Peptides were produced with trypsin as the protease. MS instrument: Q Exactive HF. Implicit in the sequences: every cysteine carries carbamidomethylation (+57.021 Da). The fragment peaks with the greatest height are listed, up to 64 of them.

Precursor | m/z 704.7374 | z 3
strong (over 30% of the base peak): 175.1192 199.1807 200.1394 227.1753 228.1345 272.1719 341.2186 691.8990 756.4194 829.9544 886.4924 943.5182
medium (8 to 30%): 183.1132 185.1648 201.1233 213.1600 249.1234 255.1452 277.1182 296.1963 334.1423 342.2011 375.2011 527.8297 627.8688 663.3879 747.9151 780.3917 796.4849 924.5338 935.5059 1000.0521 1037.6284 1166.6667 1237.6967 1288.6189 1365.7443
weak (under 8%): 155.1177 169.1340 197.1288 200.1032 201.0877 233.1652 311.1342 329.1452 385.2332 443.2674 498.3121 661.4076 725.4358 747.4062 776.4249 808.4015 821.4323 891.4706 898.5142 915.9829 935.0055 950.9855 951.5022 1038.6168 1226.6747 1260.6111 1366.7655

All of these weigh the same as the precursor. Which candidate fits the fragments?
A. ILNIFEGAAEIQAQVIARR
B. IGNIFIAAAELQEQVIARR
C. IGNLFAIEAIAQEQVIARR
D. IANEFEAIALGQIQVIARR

Best fit: A

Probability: 0.99
Peaks accounted for: 175.1192 = y1, 185.1648 = int VI-CO, 199.1807 = a2, 200.1032 = int QA, 200.1394 = int LN-CO, 201.0877 = int AE, 213.1600 = int VI, 227.1753 = b2, 228.1345 = int LN, 249.1234 = int FE-CO, 277.1182 = int FE, 329.1452 = int EGAA, 334.1423 = int FEG, 341.2186 = b3, 375.2011 = int NIF, 385.2332 = y3-NH3, 498.3121 = y4-NH3, 527.8297 = y9 2+, 627.8688 = y11 2+, 663.3879 = y12 2+, 691.8990 = y13 2+, 725.4358 = y6-NH3, 756.4194 = y14 2+, 796.4849 = y7-NH3, 829.9544 = y15 2+, 886.4924 = y16 2+, 924.5338 = y8-NH3, 935.0055 = y17-NH3 2+, 943.5182 = y17 2+, 1000.0521 = y18 2+, 1037.6284 = y9-NH3, 1166.6667 = y10-NH3, 1237.6967 = y11-NH3